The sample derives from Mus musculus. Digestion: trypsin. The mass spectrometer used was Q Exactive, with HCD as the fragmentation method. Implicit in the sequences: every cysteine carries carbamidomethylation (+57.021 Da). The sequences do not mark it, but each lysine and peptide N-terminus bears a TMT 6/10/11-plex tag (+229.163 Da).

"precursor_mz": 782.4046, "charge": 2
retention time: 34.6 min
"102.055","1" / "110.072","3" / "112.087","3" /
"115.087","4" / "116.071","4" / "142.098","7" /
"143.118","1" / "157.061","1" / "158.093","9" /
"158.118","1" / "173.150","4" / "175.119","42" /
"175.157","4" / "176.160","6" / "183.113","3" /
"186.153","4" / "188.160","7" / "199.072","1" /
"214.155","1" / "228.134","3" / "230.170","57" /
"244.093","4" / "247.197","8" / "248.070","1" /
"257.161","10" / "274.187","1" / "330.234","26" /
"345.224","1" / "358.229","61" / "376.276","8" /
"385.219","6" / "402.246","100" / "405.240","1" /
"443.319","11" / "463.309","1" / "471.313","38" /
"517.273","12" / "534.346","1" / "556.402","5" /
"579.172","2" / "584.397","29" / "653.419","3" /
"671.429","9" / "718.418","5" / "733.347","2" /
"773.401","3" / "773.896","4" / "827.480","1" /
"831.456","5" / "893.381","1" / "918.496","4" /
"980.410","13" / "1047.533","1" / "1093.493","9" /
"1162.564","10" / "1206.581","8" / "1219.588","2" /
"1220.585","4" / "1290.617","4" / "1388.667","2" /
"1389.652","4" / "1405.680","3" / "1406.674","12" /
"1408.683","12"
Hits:
#1 QLISCSEDGAVR | very high
Calculated mass: 1562.7925 Da
Error: +1.3 ppm
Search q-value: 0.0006
Protein's organism: Mus musculus
Observed mass: 1562.795 Da
Peak assignments:
- 102.055: imm E
- 112.087: imm R-17
- 158.093: y1-17
- 175.119: y1
- 228.134: internal GAV
- 230.170: intact tag
- 244.093: internal DGA
- 248.070: internal SC
- 257.161: y2-17
- 274.187: y2
- 330.234: a1
- 345.224: y3
- 358.229: b1
- 385.219: y4-17
- 402.246: y4
- 443.319: a2
- 471.313: b2
- 517.273: y5
- 556.402: a3
- 584.397: b3
- 653.419: b4-18
- 671.429: b4
- 733.347: y7
- 773.401: p-18^2
- 773.896: p-17^2
- 831.456: b5
- 893.381: y8
- 918.496: b6
- 980.410: y9
- 1047.533: b7
- 1093.493: y10
- 1162.564: b8
- 1206.581: y11
- 1219.588: b9
- 1290.617: b10